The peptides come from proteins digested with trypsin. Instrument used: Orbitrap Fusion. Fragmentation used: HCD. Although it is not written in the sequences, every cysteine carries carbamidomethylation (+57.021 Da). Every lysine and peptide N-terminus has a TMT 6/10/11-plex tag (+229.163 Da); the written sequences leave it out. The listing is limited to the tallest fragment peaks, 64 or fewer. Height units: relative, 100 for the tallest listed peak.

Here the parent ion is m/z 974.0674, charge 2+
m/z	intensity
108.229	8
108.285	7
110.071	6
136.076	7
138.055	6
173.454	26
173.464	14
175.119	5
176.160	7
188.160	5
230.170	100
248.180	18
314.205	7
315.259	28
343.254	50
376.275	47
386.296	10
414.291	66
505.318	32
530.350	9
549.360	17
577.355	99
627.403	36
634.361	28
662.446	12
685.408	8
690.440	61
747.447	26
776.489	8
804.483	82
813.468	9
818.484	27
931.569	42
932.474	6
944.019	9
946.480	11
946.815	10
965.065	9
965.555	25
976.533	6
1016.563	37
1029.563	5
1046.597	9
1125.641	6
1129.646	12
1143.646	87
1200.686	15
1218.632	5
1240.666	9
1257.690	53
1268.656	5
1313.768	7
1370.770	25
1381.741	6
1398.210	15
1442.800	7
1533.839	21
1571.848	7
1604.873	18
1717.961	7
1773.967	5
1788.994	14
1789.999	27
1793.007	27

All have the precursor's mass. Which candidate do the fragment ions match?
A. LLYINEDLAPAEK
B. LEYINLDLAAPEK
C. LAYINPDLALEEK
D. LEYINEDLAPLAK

C (LAYINPDLALEEK).

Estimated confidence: near certain, 99%
Labelled peaks: 136.076: imm Y | 230.170: tag ion | 315.259: a1 | 343.254: b1 | 376.275: y1 | 386.296: a2 | 414.291: b2 | 505.318: y2 | 549.360: a3 | 577.355: b3 | 634.361: y3 | 662.446: a4 | 690.440: b4 | 747.447: y4 | 776.489: a5 | 804.483: b5 | 818.484: y5 | 931.569: y6 | 965.065: parent-H2O++ | 965.555: parent-NH3++ | 1016.563: b7 | 1029.563: y7-NH3 | 1046.597: y7 | 1125.641: y8-H2O | 1129.646: b8 | 1143.646: y8 | 1200.686: b9 | 1240.666: y9-NH3 | 1257.690: y9 | 1313.768: b10 | 1370.770: y10 | 1442.800: b11 | 1533.839: y11 | 1571.848: b12 | 1604.873: y12